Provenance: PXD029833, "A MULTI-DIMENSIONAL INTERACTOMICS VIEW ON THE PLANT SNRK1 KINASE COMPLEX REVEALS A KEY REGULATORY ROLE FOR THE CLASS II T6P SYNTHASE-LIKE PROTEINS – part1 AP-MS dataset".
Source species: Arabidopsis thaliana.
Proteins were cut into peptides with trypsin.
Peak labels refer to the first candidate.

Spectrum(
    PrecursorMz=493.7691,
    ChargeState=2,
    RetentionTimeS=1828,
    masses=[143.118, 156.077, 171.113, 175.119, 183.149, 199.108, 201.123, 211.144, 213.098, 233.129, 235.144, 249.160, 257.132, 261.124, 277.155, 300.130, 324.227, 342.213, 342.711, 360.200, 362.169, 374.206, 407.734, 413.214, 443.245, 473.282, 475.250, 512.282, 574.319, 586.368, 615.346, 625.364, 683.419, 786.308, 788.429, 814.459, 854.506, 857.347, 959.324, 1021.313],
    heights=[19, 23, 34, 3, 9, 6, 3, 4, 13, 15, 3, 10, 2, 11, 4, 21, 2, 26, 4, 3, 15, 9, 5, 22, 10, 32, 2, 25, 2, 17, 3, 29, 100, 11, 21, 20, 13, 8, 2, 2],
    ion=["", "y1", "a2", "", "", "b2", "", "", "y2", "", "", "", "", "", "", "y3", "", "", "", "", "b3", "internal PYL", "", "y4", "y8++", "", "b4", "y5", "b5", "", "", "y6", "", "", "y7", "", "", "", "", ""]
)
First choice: TPYLVLSGH (secure)
Theoretical neutral mass: 985.5233 Da | Intensity explained: 41% | Precursor neutral mass: 985.524 Da